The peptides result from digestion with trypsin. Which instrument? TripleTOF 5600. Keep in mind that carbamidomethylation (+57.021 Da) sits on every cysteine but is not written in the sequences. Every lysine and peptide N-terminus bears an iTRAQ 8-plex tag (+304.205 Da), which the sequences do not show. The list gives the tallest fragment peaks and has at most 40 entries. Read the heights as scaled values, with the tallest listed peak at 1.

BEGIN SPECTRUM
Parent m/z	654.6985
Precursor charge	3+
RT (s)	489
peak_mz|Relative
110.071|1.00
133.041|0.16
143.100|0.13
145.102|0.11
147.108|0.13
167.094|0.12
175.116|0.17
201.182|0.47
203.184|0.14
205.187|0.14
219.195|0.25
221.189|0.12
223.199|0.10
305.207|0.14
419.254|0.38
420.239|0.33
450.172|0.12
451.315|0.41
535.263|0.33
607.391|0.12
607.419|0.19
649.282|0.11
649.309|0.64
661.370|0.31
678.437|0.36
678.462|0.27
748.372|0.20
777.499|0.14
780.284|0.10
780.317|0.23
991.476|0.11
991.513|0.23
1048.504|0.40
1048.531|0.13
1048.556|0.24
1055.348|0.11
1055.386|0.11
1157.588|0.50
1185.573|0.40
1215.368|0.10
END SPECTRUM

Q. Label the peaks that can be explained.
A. Imm-H 110.07, b1 419.25, y1 451.32, y3 607.42, b3 661.37, y4 678.44, y5 777.50, b7 991.51, b8 1048.53, b9 1185.57

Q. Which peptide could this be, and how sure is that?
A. NLEAGSDGHVAGVK (99%)

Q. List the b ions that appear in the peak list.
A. b1, b3, b7, b8 and b9.

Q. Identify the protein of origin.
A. monodehydroascorbate reductase (NADH) (Ahy_B03g064228, A0A444ZZ66), residues 283 to 296; it is shared, with other genes numbering 1.

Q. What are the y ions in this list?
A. y1, y3, y4 and y5.